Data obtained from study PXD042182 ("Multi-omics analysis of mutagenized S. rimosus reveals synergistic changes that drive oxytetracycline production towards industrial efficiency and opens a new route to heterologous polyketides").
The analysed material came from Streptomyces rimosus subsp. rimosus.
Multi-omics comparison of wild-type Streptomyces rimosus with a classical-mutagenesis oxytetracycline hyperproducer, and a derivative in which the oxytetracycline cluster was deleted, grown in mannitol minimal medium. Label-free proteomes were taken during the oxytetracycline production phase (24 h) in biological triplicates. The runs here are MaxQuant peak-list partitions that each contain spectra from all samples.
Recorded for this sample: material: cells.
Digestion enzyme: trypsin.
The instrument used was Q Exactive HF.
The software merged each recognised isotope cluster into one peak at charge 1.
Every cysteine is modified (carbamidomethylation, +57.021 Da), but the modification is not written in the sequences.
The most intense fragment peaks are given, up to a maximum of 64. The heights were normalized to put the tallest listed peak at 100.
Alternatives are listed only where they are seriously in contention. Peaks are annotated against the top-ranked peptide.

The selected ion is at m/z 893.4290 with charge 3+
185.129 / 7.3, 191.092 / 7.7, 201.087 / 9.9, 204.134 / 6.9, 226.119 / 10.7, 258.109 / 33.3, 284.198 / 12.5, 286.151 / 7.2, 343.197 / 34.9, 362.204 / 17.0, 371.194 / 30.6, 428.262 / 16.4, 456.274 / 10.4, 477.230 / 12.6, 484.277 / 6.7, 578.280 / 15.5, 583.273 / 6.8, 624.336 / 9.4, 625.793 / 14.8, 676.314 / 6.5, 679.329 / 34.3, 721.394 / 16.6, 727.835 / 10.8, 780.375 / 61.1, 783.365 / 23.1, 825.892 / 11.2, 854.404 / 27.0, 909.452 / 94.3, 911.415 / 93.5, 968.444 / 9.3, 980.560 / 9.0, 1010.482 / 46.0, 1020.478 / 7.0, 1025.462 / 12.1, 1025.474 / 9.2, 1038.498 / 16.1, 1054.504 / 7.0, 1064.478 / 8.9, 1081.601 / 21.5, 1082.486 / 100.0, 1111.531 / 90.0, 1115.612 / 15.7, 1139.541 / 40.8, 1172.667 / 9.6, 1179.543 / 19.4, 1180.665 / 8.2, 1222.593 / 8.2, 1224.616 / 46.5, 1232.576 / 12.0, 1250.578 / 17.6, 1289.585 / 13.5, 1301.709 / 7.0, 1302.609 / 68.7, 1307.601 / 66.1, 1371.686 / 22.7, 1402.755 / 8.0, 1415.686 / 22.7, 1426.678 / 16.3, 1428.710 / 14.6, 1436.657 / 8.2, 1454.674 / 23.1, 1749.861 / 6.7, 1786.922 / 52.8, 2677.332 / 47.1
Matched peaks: {"204.134": "y2", "362.204": "y4", "477.230": "y5", "578.280": "y6", "679.329": "y7", "780.375": "y8", "1010.482": "y10", "1111.531": "y11", "1224.616": "y12", "1371.686": "y13", "1428.710": "y14", "286.151": "b2", "783.365": "b7", "854.404": "b8", "911.415": "b9", "968.444": "b10", "1025.462": "b11", "1082.486": "b12", "1179.543": "b13", "1250.578": "b14", "625.793": "b14^2", "1307.601": "b15", "1454.674": "b16", "727.835": "b16^2", "1139.541": "y25-H2O^2", "1064.478": "b12-H2O", "1232.576": "b14-H2O", "1289.585": "b15-H2O", "1436.657": "b16-H2O", "825.892": "b18-H2O^2", "1749.861": "b19-H2O", "1426.678": "a16", "201.087": "internal EA", "226.119": "internal GPA"}
Best hit: ERPEEAAAGGGGPAGFLTVMTTTDSAGK
Match probability: 99%
Calculated mass: 2677.2654 Da; Error: -0.1 ppm; Intensity explained: 60%; Bonds covered: 19 of 27; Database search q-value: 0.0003; Organism: Streptomyces rimosus; Precursor neutral mass: 2677.265 Da; Stretches of unproven order: E1-R2, P3-A7, V19-M20, S25-A26, G27-K28